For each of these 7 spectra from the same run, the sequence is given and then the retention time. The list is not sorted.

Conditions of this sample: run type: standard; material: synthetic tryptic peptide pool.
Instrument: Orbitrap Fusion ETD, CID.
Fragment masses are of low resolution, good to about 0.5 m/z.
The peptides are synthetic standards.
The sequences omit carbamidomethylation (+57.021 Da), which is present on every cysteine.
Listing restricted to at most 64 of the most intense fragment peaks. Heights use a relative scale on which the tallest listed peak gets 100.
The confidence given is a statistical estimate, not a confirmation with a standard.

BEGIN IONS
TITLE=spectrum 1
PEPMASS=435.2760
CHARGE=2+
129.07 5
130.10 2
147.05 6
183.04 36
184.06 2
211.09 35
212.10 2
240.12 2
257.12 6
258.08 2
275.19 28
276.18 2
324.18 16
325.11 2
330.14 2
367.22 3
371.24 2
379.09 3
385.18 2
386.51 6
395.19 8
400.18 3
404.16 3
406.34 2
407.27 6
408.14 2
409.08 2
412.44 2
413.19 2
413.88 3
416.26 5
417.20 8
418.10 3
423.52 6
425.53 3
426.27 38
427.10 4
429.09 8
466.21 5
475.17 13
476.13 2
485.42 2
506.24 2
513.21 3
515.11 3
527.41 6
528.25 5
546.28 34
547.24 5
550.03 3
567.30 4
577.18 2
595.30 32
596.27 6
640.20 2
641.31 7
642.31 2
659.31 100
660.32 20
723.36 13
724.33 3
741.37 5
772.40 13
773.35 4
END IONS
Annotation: 129.07 (y1-H2O); 147.05 (y1); 183.04 (a2); 211.09 (b2); 257.12 (y2-H2O); 275.19 (y2); 324.18 (b3); 330.14 (y6^2); 367.22 (a4); 395.19 (b4); 404.16 (y3); 426.27 (prec-H2O^2); 466.21 (b5); 475.17 (y4); 476.13 (y4 isotope); 546.28 (y5); 547.24 (y5 isotope); 567.30 (a6); 577.18 (b6-H2O); 595.30 (b6); 596.27 (b6 isotope); 641.31 (y6-H2O); 659.31 (y6); 660.32 (y6 isotope); 723.36 (b7); 724.33 (b7 isotope); 772.40 (y7); 773.35 (y7 isotope)
Leading candidate: PLLAAEKK
Match probability: 99%
tR = 26.8 min

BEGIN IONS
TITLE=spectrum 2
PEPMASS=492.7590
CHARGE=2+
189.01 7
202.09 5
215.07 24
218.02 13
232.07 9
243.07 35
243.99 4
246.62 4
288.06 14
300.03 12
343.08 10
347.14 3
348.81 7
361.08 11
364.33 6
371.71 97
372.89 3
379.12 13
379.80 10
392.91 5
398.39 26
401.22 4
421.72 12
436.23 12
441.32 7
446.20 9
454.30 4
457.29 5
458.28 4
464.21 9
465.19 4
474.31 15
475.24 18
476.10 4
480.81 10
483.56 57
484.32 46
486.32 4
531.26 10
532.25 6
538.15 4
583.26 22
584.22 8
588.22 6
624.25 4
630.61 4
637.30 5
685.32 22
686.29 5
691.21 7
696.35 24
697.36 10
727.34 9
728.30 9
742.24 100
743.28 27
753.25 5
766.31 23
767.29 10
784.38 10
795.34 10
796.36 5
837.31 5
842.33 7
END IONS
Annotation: 215.07 (a2 or y2-NH3); 232.07 (y2); 243.07 (b2); 300.03 (b3); 343.08 (y3-H2O or y7^2); 361.08 (y3); 371.71 (y8^2); 379.12 (b4-H2O); 436.23 (y9^2 or b5-H2O); 454.30 (b5); 474.31 (y4); 483.56 (prec-H2O^2); 531.26 (y5); 588.22 (y6); 624.25 (b7); 685.32 (y7); 686.29 (y7 isotope); 742.24 (y8); 743.28 (y8 isotope); 753.25 (b8)
Leading candidate: LEGPGGLEGR
Match probability: 99%
tR = 23.4 min

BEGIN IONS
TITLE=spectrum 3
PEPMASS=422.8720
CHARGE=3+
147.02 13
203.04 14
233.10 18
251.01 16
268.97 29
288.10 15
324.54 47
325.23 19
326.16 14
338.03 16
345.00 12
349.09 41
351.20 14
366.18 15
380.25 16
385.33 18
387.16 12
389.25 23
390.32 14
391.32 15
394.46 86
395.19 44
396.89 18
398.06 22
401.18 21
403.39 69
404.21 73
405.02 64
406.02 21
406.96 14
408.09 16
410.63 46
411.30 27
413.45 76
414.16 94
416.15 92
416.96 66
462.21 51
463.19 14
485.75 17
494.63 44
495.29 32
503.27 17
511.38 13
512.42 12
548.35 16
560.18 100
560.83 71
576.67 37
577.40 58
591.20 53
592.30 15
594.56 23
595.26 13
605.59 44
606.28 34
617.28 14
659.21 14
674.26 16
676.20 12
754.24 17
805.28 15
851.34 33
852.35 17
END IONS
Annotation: 147.02 (y1); 251.01 (a2); 349.09 (y3); 398.06 (b3-H2O); 403.39 (b6^2); 416.15 (b3); 462.21 (y4); 463.19 (y4 isotope); 494.63 (y8^2); 560.18 (y9^2); 560.83 (b9^2); 591.20 (y5); 592.30 (y5 isotope); 676.20 (b5); 754.24 (y6); 805.28 (b6); 851.34 (y7); 852.35 (y7 isotope)
Leading candidate: FMHPYELMAK
Match probability: 99%
tR = 33.0 min

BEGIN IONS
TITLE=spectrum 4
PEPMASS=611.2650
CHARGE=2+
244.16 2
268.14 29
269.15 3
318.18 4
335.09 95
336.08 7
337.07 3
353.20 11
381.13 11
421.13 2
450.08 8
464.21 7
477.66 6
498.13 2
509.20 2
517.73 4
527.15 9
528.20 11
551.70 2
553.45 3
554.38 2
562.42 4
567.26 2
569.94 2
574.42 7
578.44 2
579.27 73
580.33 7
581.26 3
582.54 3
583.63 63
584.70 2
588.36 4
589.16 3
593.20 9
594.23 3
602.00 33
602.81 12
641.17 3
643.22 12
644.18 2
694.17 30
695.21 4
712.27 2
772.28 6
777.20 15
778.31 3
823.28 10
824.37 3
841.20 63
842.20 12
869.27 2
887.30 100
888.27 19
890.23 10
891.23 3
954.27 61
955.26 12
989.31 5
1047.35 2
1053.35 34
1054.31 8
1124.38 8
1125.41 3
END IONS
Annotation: 268.14 (b3); 335.09 (y2); 353.20 (a4); 381.13 (b4); 421.13 (y6^2); 450.08 (y3); 477.66 (y7^2); 527.15 (y8^2); 528.20 (b5); 579.27 (y4); 580.33 (y4 isotope); 602.00 (prec-H2O^2); 643.22 (b6); 644.18 (b6 isotope); 694.17 (y5); 695.21 (y5 isotope); 772.28 (b7); 823.28 (y6-H2O); 824.37 (y6-H2O isotope); 841.20 (y6); 842.20 (y6 isotope); 869.27 (b8-H2O); 887.30 (b8); 888.27 (b8 isotope); 954.27 (y7); 955.26 (y7 isotope); 1047.35 (b9); 1053.35 (y8); 1054.31 (y8 isotope); 1124.38 (y9); 1125.41 (y9 isotope)
Leading candidate: PAVIM(+15.99)DEDCR
Match probability: 99%
tR = 19.2 min

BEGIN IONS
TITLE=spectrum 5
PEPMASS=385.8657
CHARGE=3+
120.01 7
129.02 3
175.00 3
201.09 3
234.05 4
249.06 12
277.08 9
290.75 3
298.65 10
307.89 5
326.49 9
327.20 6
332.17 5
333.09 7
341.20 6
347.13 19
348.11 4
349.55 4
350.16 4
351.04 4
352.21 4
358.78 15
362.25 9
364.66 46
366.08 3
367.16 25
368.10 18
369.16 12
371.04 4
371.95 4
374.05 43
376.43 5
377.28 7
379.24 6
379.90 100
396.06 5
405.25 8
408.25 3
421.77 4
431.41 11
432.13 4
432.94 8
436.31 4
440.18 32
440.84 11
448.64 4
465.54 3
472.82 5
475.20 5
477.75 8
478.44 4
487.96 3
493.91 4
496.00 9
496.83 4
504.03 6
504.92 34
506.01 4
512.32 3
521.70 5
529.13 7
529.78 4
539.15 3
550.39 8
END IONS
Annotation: 234.05 (y2); 249.06 (a2); 277.08 (b2); 347.13 (y3); 362.25 (y6^2); 379.90 (prec-H2O^3); 440.18 (y7^2); 475.20 (y4); 504.92 (y8^2)
Leading candidate: FERM(+15.99)TQLSK
Match probability: 99%
tR = 13.9 min

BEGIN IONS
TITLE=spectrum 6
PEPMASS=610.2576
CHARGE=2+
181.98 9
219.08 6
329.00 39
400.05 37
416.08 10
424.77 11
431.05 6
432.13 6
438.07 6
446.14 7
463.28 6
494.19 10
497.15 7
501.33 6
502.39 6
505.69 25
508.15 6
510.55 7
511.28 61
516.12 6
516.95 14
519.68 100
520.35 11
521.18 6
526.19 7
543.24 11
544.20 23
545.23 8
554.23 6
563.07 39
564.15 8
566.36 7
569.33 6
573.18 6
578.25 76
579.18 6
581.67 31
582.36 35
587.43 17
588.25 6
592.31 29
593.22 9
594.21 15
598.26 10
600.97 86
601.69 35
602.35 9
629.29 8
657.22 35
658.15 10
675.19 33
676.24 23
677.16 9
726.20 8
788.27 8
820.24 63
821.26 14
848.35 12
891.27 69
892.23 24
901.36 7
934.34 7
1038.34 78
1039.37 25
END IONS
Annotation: 181.98 (y1); 329.00 (y2); 400.05 (y3); 446.14 (b7^2); 494.19 (b4); 519.68 (b8^2); 563.07 (y4); 564.15 (y4 isotope); 600.97 (prec-H2O^2); 657.22 (b5); 658.15 (b5 isotope); 726.20 (y5); 820.24 (b6); 821.26 (b6 isotope); 891.27 (b7); 892.23 (b7 isotope); 1038.34 (b8); 1039.37 (b8 isotope)
Leading candidate: LHENYYAM(+15.99)Y
Match probability: 98%
tR = 27.3 min

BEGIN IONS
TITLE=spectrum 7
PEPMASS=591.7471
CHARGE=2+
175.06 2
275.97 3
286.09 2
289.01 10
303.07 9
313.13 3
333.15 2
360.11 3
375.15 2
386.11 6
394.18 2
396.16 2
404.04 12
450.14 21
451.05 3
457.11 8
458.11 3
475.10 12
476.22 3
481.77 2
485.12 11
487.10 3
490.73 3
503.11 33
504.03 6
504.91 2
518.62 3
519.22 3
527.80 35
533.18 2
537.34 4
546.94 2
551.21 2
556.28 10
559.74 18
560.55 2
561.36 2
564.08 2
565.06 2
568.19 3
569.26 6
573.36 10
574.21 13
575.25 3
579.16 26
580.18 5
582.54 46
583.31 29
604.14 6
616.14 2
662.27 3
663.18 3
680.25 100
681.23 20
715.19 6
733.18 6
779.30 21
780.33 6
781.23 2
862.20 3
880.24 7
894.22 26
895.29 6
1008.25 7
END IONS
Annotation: 175.06 (y1); 286.09 (y2-NH3); 289.01 (b3); 303.07 (y2); 386.11 (b4-H2O); 404.04 (b4); 450.14 (y3); 451.05 (y3 isotope); 475.10 (a5); 485.12 (b5-H2O); 503.11 (b5); 504.03 (b5 isotope); 527.80 (y8^2); 556.28 (y9^2); 579.16 (y4); 580.18 (y4 isotope); 582.54 (prec-H2O^2); 604.14 (b6); 662.27 (y5-H2O); 680.25 (y5); 681.23 (y5 isotope); 715.19 (b7-H2O); 733.18 (b7); 779.30 (y6); 780.33 (y6 isotope); 862.20 (b8-H2O); 880.24 (b8); 894.22 (y7); 895.29 (y7 isotope); 1008.25 (b9)
Leading candidate: AGCDVTEM(+15.99)QR
Match probability: 99%
tR = 12.4 min